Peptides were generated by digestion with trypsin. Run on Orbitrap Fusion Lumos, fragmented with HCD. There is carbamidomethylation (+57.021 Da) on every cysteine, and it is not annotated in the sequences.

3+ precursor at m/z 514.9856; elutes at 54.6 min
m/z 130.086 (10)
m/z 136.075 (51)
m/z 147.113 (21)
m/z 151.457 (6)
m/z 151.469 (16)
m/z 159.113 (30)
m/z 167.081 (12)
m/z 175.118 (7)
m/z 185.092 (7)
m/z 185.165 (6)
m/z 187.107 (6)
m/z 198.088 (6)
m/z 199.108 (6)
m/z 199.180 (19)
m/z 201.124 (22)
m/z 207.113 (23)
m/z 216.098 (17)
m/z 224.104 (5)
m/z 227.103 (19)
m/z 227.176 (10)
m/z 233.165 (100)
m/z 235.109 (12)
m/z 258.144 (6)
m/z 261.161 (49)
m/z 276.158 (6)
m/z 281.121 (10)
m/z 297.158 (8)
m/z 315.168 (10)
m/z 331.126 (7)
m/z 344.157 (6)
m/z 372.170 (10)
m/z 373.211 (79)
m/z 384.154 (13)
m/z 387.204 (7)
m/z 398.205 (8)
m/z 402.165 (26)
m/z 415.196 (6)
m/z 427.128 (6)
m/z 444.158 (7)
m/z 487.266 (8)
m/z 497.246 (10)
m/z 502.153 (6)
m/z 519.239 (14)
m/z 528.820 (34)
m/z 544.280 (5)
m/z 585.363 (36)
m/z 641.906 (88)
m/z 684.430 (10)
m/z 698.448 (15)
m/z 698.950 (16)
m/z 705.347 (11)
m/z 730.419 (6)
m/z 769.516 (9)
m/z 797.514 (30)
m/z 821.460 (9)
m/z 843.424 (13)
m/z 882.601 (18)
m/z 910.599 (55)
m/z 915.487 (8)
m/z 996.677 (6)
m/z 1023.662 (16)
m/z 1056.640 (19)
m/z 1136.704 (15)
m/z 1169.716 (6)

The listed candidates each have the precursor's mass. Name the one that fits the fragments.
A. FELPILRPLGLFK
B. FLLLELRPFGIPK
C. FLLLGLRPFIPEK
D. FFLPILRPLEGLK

FLLLGLRPFIPEK, labeled C.

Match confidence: 99%
Assignments:
130.09: y1-NH3
147.11: y1
187.11: y3++
199.11: int. PE-CO
199.18: int. LL-CO
227.10: int. PE
227.18: int. LL
233.17: a2
258.14: y2-H2O
261.16: b2
276.16: y2
373.21: y3
528.82: y9++
585.36: y10++
641.91: y11++
698.45: y12++
698.95: y12++ isotope
730.42: y6
882.60: a8
910.60: b8
1056.64: y9
1169.72: y10